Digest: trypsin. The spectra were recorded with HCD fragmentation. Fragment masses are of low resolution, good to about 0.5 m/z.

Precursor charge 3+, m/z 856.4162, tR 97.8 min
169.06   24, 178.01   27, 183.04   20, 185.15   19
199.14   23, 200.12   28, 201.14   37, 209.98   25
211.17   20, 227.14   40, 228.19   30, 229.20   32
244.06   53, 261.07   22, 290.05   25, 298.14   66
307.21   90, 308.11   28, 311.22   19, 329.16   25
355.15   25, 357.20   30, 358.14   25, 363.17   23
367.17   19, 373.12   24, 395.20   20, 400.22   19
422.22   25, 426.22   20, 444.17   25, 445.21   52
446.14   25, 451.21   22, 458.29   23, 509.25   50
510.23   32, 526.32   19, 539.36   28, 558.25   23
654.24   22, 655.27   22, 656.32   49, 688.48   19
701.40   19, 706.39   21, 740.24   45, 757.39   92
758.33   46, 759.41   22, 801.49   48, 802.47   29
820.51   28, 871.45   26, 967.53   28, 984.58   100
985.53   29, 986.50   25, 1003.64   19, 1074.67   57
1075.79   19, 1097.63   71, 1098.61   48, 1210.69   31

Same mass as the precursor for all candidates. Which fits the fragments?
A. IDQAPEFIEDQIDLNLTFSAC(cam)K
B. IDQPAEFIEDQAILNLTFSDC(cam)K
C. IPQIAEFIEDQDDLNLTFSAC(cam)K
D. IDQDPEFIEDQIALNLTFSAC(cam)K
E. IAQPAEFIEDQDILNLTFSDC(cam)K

It is B, IDQPAEFIEDQAILNLTFSDC(cam)K. Matched b and y ions stand at 5 for A, 13 for B, 4 for C, 3 for D and 10 for E.

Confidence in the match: 99%
Explained peaks:
ion	m/z
y8	984.58
y6	757.39
y2	307.21
y9	1097.63
y4	509.25
y5	656.32
y9 iso1	1098.61
b7	801.49
y6 iso1	758.33
a2	201.14
b2	229.20
y10	1210.69
b3	357.20
b7 iso1	802.47
y8 iso1	985.53
y8-17	967.53
y3	422.22
b6	654.24